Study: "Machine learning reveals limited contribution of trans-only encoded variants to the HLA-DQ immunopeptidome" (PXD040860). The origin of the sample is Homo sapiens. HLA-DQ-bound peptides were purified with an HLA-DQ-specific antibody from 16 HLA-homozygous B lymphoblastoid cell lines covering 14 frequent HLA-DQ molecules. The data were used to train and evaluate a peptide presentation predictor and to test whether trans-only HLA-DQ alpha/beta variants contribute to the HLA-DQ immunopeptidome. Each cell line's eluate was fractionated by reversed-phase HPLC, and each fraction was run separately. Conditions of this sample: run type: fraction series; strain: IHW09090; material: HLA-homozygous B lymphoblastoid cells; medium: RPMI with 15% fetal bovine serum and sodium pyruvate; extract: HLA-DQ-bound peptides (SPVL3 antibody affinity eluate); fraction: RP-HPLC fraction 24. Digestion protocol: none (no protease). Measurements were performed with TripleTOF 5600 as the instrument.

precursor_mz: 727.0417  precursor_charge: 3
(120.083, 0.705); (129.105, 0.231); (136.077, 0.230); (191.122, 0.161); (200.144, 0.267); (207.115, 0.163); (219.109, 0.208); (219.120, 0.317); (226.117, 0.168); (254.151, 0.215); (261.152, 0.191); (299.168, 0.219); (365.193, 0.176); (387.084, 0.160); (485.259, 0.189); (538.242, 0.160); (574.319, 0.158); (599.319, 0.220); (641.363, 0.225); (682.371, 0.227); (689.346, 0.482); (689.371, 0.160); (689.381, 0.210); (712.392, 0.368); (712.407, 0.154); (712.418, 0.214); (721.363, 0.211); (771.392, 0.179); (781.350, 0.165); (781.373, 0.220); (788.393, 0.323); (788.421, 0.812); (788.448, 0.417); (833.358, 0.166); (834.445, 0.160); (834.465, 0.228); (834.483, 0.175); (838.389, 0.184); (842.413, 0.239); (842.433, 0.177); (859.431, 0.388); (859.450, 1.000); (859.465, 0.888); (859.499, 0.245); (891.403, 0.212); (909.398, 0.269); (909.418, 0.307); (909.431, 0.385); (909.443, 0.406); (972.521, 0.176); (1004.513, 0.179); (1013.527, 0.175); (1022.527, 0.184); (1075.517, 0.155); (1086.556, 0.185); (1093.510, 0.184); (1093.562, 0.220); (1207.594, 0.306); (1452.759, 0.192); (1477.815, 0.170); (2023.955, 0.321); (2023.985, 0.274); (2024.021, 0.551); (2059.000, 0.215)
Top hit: FASFEAQGALANIAVDKANLE (99%)
PTMs: none | Calculated monoisotopic mass: 2178.0957 Da | Precursor mass error: +3.5 ppm | Explained intensity: 32% | Backbone bonds with an ion: 10 of 20 | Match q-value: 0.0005 | Protein match: HLA class II histocompatibility antigen, DR alpha chain (HLA-DRA, P01903) | Residues: 76-96 | Neutral mass: 2178.103 Da | Order not shown by the fragments: F1-A2, S3-Q7, L10-A11, K17-E21
Fragment matches: 120.083 imm F | 219.109 b2 | 574.319 y5 | 689.346 y6 | 721.363 prec-NH3^3 | 771.392 y7-NH3 | 781.350 b7 | 788.421 y7 | 838.389 b8 | 842.433 y8-NH3 | 859.450 y8 | 891.403 b9-H2O | 909.418 b9 | 972.521 y9 | 1075.517 b11-H2O | 1093.510 b11 | 1207.594 b12